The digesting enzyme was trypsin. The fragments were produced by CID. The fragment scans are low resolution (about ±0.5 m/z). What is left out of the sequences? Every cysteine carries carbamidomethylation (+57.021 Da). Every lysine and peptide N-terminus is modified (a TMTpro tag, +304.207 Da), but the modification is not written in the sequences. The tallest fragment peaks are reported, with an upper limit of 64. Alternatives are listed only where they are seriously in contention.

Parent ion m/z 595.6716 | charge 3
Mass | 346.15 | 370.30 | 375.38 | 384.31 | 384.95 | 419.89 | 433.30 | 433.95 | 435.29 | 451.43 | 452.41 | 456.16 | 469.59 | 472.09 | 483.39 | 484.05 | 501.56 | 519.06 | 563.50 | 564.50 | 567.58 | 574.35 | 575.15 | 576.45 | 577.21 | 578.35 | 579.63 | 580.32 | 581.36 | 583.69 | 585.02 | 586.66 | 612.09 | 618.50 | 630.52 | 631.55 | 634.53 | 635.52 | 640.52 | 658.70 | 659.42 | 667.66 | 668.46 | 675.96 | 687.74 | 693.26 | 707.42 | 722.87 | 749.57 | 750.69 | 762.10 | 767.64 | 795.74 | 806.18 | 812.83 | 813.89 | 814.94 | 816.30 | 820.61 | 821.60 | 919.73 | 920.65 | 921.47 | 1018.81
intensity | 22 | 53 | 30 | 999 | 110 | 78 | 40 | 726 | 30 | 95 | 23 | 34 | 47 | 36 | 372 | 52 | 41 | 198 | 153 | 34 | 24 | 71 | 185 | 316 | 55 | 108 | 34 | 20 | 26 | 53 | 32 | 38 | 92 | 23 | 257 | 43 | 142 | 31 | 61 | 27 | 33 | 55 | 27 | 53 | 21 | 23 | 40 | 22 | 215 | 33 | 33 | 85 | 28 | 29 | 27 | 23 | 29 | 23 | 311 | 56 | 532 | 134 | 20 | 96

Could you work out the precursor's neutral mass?
It comes to 1783.993 Da, via (m/z − 1.00728) × 3.

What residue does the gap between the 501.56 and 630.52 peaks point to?
Subtraction gives 128.96, which matches the residue mass of glutamate (E) (129.04).

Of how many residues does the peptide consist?
The peptide has 14 residues.

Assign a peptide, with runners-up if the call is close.
PVEHVVADAGAFLR (near certain, 99%)

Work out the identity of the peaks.
b4²⁺ 384.31, b5²⁺ 433.95, y9-H2O²⁺ 451.43, b6²⁺ or b2-H2O 483.39, b2 501.56, b7²⁺ 519.06, y5 563.50, y5 isotope 564.50, b8²⁺ 576.45, y11²⁺ 578.35, b9²⁺ 612.09, b3 630.52, y6 634.53, y6 isotope 635.52, b10²⁺ 640.52, y7 or b12²⁺ 749.57, b4 767.64, b13²⁺ 806.18, y8 820.61, y8 isotope 821.60, y9 919.73, y9 isotope 920.65, y10 1018.81

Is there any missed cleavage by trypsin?
No site was missed.

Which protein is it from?
RNA-binding protein NOB1 (NOB1, Q9ULX3), residues 3 to 16.

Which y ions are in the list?
y5, y6, y8, y9, y10 and y11.

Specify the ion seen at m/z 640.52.
The ion b10²⁺ gives the peak at m/z 640.52; it corresponds to the first 10 residues (PVEHVVADAG), charge 2+.